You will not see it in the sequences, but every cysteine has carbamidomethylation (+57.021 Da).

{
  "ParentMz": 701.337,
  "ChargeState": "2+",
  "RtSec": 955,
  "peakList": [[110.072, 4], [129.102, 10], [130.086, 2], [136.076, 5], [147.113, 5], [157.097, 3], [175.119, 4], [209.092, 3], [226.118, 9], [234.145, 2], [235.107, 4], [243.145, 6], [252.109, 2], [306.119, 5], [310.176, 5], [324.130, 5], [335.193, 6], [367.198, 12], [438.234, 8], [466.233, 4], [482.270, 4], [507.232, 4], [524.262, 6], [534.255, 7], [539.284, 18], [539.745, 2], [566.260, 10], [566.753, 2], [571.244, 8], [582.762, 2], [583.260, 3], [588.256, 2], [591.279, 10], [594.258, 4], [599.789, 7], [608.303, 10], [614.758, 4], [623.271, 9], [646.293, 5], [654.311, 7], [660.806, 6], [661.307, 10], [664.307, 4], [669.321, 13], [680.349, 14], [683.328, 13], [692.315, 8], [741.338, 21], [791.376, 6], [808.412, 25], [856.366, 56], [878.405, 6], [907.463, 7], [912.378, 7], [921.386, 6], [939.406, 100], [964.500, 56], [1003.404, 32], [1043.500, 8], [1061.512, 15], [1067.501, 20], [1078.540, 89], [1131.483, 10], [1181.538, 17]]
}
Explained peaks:
imm(H): 110.072
imm(Y): 136.076
y1: 175.119
b3-H2O: 306.119
b3: 324.130
y3-NH3: 507.232
y3: 524.262
b6: 594.258
y10-NH3++: 599.789
y10++: 608.303
y11-NH3++: 664.307
y5: 680.349
y6-NH3: 791.376
y6: 808.412
b9: 878.405
y7: 907.463
y8: 964.500
y9-NH3: 1061.512
y9: 1078.540
Call: GEHNGVQGVWYR, 0.99
Formula: C62H88N20O18
Calculated mass: 1400.6585 Da
Intensity explained: 35%
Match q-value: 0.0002
Source protein: 1,4-alpha-glucan branching enzyme (PPAR00522_LOCUS14959, A0A7S0YKA0)
Protein positions: 236-247
Order taken from the database: G1-E2, G8-V9, W10-Y11

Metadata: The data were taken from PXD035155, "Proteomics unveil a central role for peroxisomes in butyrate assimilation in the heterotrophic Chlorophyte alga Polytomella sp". The sample was taken from Polytomella sp. SAG 198.80. Recorded for this sample: strain: SAG 198.80; material: cells; medium: HBP medium with butyrate (1 gC/L); time: exponential growth phase. The digesting enzyme was trypsin. MS/MS acquired on Q Exactive HF.